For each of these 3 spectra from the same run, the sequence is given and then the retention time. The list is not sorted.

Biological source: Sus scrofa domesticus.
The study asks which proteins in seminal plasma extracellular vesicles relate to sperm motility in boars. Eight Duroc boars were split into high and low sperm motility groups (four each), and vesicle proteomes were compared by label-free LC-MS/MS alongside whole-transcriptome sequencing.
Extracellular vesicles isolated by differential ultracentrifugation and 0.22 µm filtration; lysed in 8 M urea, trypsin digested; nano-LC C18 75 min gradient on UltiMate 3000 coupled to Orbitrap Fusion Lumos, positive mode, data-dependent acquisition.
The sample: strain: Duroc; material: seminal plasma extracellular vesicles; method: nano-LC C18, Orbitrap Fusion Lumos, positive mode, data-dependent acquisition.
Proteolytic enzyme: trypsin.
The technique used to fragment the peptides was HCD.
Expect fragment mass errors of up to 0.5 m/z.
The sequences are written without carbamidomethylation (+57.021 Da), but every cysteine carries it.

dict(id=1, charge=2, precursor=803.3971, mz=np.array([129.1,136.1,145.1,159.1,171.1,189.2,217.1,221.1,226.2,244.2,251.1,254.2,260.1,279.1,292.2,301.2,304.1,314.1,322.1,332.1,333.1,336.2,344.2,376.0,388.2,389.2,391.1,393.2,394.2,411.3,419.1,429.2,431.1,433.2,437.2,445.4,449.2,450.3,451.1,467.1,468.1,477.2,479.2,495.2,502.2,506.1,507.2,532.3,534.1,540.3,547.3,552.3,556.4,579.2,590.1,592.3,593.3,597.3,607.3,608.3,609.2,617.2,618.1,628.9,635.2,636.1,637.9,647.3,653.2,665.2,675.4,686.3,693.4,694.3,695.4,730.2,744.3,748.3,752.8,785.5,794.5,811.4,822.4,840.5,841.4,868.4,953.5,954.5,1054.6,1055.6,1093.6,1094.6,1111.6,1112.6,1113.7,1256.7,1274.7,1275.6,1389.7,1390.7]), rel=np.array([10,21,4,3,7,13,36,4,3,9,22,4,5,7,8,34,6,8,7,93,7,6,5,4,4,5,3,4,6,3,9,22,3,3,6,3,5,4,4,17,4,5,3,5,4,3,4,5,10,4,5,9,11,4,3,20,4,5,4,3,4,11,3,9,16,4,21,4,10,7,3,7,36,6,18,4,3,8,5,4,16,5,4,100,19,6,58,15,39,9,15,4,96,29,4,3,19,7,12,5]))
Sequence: TDDYGTIFTYKGPK
Est. probability: 0.99
Close rivals: none
Explained peaks: 244.2 (y2), 301.2 (y3), 429.2 (y4), 592.3 (y5), 693.4 (y6), 840.5 (y7), 953.5 (y8), 1054.6 (y9), 1111.6 (y10), 556.4 (y10²⁺), 1274.7 (y11), 637.9 (y11²⁺), 1389.7 (y12), 695.4 (y12²⁺), 752.8 (y13²⁺), 217.1 (b2), 332.1 (b3), 495.2 (b4), 552.3 (b5), 653.2 (b6), 129.1 (y1-H2O), 226.2 (y2-H2O), 411.3 (y4-H2O), 675.4 (y6-H2O), 822.4 (y7-H2O), 1093.6 (y10-H2O), 1256.7 (y11-H2O), 628.9 (y11-H2O²⁺), 314.1 (b3-H2O), 534.1 (b5-H2O), 635.2 (b6-H2O), 748.3 (b7-H2O), 189.2 (a2), 304.1 (a3), 467.1 (a4), 794.5 (p-H2O²⁺), 136.1 (imm. Y), 593.3 (y5 13C), 636.1 (b6-H2O 13C), 694.3 (y6 13C), 841.4 (y7 13C), 954.5 (y8 13C), 1055.6 (y9 13C), 1112.6 (y10 13C), 1275.6 (y11 13C), 1390.7 (y12 13C)
Elution time: 47.6 minutes

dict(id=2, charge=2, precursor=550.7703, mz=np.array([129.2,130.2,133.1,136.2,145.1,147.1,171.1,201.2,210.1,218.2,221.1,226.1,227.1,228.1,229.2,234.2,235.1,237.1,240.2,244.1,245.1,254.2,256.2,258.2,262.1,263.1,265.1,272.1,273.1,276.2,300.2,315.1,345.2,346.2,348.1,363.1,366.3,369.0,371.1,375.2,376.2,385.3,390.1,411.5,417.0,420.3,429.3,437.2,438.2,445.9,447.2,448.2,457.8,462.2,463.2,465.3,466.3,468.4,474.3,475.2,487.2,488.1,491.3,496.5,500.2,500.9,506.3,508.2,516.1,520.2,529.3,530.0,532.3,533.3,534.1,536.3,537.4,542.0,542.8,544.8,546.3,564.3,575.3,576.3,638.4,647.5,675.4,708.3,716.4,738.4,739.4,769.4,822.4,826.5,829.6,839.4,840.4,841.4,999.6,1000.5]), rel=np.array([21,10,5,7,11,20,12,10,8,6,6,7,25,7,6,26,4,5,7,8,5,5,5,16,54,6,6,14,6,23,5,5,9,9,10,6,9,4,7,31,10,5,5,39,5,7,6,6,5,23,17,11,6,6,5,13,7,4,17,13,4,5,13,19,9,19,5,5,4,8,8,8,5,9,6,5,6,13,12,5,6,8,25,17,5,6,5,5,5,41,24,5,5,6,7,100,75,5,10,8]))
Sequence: TCTYTVVEK
Est. probability: 0.99
Close rivals: none
Explained peaks: 147.1 (y1), 276.2 (y2), 375.2 (y3), 474.3 (y4), 575.3 (y5), 738.4 (y6), 839.4 (y7), 420.3 (y7²⁺), 999.6 (y8), 500.2 (y8²⁺), 262.1 (b2), 363.1 (b3), 129.2 (y1-H2O), 258.2 (y2-H2O), 822.4 (y7-NH3), 244.1 (b2-H2O), 508.2 (b4-H2O), 708.3 (b6-H2O), 234.2 (a2), 542.0 (p-H2O²⁺), 136.2 (imm. Y), 376.2 (y3 13C), 739.4 (y6 13C)
Elution time: 17.7 minutes

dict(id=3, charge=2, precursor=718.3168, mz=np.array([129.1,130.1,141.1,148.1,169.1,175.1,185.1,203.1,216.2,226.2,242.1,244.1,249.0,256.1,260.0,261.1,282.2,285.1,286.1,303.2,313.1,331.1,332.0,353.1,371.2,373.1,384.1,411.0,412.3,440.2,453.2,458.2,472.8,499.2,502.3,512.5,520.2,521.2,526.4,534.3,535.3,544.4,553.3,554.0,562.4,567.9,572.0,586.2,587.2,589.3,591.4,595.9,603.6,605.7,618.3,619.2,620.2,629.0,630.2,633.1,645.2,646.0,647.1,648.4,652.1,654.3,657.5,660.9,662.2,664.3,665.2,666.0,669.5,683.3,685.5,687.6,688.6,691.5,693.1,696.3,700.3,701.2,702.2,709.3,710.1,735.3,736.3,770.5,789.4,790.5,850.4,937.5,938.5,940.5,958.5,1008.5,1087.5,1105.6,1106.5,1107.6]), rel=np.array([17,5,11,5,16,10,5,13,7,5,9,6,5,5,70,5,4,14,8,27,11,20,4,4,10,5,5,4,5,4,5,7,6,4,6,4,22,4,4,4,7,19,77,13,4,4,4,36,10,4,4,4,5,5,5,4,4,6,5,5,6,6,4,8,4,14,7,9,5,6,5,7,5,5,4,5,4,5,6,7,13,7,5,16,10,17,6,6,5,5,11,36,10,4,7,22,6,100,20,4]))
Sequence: SDGAPASDSKPSSTE
Est. probability: 0.99
Close rivals: none
Explained peaks: 148.1 (y1), 249.0 (y2), 520.2 (y5), 648.4 (y6), 735.3 (y7), 850.4 (y8), 937.5 (y9), 1008.5 (y10), 1105.6 (y11), 553.3 (y11²⁺), 203.1 (b2), 260.0 (b3), 331.1 (b4), 499.2 (b6), 586.2 (b7), 502.3 (y5-H2O), 1087.5 (y11-H2O), 544.4 (y11-H2O²⁺), 185.1 (b2-H2O), 242.1 (b3-H2O), 313.1 (b4-H2O), 683.3 (b8-H2O), 175.1 (a2), 303.2 (a4), 709.3 (p-H2O²⁺), 521.2 (y5 13C), 587.2 (b7 13C), 736.3 (y7 13C), 938.5 (y9 13C), 1106.5 (y11 13C)
Elution time: 9.4 minutes